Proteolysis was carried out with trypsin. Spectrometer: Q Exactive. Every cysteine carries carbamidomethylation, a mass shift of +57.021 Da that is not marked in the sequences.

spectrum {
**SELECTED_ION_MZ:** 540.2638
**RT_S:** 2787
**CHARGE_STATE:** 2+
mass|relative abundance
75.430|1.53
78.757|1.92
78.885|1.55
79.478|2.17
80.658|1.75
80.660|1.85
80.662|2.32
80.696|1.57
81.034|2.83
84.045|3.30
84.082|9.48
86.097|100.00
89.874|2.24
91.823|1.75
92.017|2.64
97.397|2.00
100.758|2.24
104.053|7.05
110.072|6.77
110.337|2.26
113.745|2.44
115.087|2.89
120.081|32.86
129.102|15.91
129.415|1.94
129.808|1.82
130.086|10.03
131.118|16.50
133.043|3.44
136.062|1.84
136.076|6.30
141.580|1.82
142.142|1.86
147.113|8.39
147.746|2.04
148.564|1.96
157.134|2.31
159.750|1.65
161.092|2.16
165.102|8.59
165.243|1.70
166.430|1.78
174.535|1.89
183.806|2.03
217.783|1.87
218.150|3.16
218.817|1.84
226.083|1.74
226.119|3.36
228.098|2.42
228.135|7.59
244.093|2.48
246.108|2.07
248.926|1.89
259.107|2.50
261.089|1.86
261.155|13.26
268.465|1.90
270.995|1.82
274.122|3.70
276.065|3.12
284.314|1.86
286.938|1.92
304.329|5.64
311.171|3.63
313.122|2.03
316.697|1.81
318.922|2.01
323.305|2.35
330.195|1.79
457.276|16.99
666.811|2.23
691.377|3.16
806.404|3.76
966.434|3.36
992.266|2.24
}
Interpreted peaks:
147.113,y1
261.155,y2
457.276,y4
691.377,y6
806.404,y7
966.434,y8
274.122,b2
129.102,y1-H2O
130.086,y1-NH3
276.065,internal CD
311.171,internal PVN
84.082,imm(K-NH3)
86.097,imm(L/I)
120.081,imm(F)
133.043,imm(C(cam))
First choice: ICDSFPVNK
Assignment confidence: firm, 99%
Modifications: only the fixed ones
Chemical formula: C47H74N12O15S
Mass error: +1.2 ppm
Cleavages seen: 6 of 8
Neutral mass: 1078.513 Da
Stretches of unproven order: S4-F5, P6-V7